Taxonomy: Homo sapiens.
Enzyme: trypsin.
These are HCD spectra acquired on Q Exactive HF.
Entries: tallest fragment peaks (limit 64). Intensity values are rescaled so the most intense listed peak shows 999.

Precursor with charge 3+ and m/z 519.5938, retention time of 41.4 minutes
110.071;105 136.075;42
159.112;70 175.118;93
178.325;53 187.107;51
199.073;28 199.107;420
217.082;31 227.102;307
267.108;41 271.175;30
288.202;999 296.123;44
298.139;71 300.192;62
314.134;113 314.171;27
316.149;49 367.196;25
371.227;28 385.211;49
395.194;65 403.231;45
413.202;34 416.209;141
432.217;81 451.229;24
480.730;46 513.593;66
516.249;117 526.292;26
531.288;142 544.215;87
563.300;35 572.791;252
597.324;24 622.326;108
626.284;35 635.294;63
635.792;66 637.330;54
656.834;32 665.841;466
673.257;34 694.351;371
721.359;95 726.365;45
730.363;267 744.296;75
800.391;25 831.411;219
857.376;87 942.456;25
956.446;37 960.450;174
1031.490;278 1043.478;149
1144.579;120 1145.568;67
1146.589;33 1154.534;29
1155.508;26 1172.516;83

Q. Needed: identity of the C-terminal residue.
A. That is arginine (R).

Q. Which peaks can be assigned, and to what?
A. 175.118 = y1, 288.202 = y2, 403.231 = y3, 531.288 = y4, 694.351 = y5, 831.411 = y6, 416.209 = y6^2+, 960.450 = y7, 480.730 = y7^2+, 1031.490 = y8, 516.249 = y8^2+, 1144.579 = y9, 572.791 = y9^2+, 622.326 = y10^2+, 665.841 = y11^2+, 730.363 = y12^2+, 227.102 = b2, 314.134 = b3, 413.202 = b4, 526.292 = b5, 597.324 = b6, 726.365 = b7, 432.217 = b8^2+, 635.294 = b11^2+, 271.175 = y2-NH3, 656.834 = y11-H2O^2+, 721.359 = y12-H2O^2+, 296.123 = b3-H2O, 395.194 = b4-H2O, 626.284 = b11-H2O^2+, 199.107 = a2, 385.211 = a4, 513.593 = precursor-H2O^3+, 159.112 = internal-SV-CO, 187.107 = internal-SV, 199.073 = internal-ES-H2O, 217.082 = internal-ES, 267.108 = internal-EH, 298.139 = internal-ESV-H2O, 300.192 = internal-SVL, 314.171 = internal-LAE, 316.149 = internal-ESV, 371.227 = internal-SVLA, 451.229 = internal-LAEH, 544.215 = internal-HYQD, 110.071 = Imm-H, 136.075 = Imm-Y, 635.792 = b11^2+ 13C

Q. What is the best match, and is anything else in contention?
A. PESVLAEHYQDLR
Match confidence: firm, 99%
Alternative assignments: none

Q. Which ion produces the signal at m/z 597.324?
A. The peak at m/z 597.324 belongs to b6, i.e. the first 6 residues (PESVLA), charge 1+.

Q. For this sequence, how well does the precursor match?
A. From the calculated m/z, 519.5950, an error of -2.2 ppm follows.

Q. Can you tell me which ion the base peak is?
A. At m/z 288.202: y2, corresponding to the last 2 residues (LR), charge 1+.